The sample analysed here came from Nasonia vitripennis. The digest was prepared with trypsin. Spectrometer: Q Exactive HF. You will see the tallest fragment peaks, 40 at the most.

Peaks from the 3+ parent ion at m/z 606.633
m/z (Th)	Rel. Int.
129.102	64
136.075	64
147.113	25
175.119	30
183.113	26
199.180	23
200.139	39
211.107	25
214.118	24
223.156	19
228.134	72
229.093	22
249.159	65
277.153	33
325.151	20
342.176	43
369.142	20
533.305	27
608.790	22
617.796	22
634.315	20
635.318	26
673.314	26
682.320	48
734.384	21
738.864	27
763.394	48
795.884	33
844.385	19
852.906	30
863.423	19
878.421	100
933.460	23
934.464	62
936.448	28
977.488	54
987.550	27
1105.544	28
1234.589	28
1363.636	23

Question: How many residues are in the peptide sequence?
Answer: Number of residues: 15.

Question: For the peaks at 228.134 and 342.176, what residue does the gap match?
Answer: The residue matching the gap of 114.042 is asparagine (N), residue mass 114.043.

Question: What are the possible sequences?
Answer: INNLEEQVDTETKER
Conf.: 99%

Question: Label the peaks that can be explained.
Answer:
mz,ion
175.119,y1
200.139,a2
211.107,b2-NH3
228.134,b2
229.093,NN internal
325.151,b3-NH3
342.176,b3
533.305,y4
608.790,y10-H2O²⁺
617.796,y10²⁺
673.314,y11-H2O²⁺
682.320,y11²⁺
738.864,y12²⁺
763.394,y6
795.884,y13²⁺
844.385,y14-NH3²⁺
852.906,y14²⁺
878.421,y7
977.488,y8
1105.544,y9
1234.589,y10
1363.636,y11

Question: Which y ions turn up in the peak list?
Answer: y1, y4, y6, y7, y8, y9, y10, y11, y12, y13 and y14.